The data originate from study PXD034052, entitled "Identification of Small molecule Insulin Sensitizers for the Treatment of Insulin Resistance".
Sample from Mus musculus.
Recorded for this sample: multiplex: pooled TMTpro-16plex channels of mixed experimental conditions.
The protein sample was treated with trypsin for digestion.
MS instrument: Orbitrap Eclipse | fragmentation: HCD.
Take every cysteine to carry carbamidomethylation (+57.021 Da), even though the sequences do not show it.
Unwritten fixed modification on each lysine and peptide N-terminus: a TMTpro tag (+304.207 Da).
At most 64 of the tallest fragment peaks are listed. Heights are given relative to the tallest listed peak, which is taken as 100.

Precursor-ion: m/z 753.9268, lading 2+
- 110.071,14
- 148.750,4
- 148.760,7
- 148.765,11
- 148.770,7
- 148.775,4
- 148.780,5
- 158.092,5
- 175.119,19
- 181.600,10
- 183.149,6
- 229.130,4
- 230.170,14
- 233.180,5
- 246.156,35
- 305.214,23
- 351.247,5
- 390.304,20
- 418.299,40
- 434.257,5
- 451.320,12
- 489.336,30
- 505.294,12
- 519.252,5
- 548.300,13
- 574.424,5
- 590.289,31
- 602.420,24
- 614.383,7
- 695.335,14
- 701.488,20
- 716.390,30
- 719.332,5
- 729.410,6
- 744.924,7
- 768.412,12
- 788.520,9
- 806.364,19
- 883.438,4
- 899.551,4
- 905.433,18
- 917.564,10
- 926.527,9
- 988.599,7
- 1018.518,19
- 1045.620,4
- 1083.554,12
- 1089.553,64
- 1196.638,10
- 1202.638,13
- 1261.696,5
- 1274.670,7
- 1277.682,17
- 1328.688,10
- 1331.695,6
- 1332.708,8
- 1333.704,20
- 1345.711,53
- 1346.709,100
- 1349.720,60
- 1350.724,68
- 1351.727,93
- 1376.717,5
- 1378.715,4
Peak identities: 175.119 y1 +R, 246.156 y2 +A, 519.252 y5 +GSE, 590.289 y6 +A, 719.332 y7 +E, 806.364 y8 +S, 905.433 y9 +V, 1018.518 y10 +L, 1089.553 y11 +A, 418.299 b1 +I, 489.336 b2 +A, 602.420 b3 +L, 701.488 b4 +V, 788.520 b5 +S, 917.564 b6 +E, 988.599 b7 +A, 1045.620 b8 +G, 1261.696 b10 +SE, 158.092 y1-NH3, 229.130 y2-NH3, 899.551 b6-H2O, 390.304 a1, 574.424 a3, 744.924 precursor-H2O 2+, 305.214 intact tag
First choice: IALVSEAGSEAR
Certainty: confident, 99%
PTMs: only the fixed ones | Elemental formula: C58[13C]7H112N16[15N]2O22 | Matched intensity: 38% | Backbone bonds with an ion: 10 of 11 | Taxon: Mus musculus